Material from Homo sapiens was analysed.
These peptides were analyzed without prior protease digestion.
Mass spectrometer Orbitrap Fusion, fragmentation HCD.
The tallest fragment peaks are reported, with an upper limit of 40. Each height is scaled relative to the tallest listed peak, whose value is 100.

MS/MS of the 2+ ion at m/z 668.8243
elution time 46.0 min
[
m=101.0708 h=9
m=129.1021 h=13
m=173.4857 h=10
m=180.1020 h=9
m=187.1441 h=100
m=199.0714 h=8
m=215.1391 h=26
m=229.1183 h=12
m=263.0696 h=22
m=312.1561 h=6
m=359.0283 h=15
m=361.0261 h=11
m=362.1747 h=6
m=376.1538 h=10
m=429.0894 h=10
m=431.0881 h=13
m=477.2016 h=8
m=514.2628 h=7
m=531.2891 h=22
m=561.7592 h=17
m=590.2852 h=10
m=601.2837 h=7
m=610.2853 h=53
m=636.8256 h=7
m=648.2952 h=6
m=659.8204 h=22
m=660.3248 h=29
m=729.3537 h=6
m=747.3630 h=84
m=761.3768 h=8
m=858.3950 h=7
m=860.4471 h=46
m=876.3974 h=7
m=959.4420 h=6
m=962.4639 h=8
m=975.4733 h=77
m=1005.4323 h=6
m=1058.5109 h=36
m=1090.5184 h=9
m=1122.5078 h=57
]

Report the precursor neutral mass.
First m/z − 1.00728, then × 2: 1335.634 Da.

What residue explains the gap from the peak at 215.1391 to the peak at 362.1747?
Observed difference: 147.0356. Matching residue: methionine (M) with oxidation. Residue mass: 147.0354.

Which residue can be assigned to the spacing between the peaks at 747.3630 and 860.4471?
Spacing 113.0841 -> leucine or isoleucine (L/I), residue mass 113.0841.

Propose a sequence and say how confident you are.
TLM(ox)DLSERQEV - 99%

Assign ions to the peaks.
{"a2": 187.14, "y6": 747.36, "y8": 975.47, "y9": 1122.51, "b10++": 610.29, "y7": 860.45, "y9-CH4SO": 1058.51, "y5": 660.32, "b2": 215.14, "y4": 531.29, "internal M(ox)D": 263.07, "prec-H2O++": 659.82, "y9++": 561.76, "y2-H2O": 229.12, "internal LM(ox)D": 376.15, "b5": 590.29, "b9": 1090.52, "Imm-Q": 101.07, "b8": 962.46, "b4": 477.20, "prec-CH4SO++": 636.83, "y4-NH3": 514.26, "b10-H2O++": 601.28, "b3": 362.17, "y6-H2O": 729.35}

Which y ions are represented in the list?
y4, y5, y6, y7, y8 and y9.